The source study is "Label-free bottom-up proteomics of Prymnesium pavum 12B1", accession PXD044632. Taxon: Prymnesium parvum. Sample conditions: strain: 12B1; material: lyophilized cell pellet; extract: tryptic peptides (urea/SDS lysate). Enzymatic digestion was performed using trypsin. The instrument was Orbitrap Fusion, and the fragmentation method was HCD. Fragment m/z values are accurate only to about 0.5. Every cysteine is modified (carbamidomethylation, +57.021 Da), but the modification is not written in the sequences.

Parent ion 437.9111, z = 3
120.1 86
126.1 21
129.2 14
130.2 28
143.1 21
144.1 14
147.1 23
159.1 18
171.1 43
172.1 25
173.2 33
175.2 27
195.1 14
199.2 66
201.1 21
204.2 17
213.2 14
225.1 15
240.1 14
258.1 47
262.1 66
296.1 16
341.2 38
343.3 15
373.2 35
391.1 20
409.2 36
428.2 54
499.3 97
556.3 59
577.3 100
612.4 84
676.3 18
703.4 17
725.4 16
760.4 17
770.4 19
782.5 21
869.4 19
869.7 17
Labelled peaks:
147.1	y(1)
204.2	y(2)
341.2	y(3)
171.1	y(3)++
428.2	y(4)
499.3	y(5)
612.4	y(6)
725.4	y(7)
782.5	y(8)
869.4	y(9)
129.2	y(1)-H2O
130.2	y(1)-NH3
Peptide: ESLLSGLLASHGK
ID confidence: high, 99%
Modified residues: none; Molecular formula: C57H98N16O19; Monoisotopic mass: 1310.7194 Da; Explained intensity: 34%; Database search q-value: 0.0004; Neutral mass: 1310.711 Da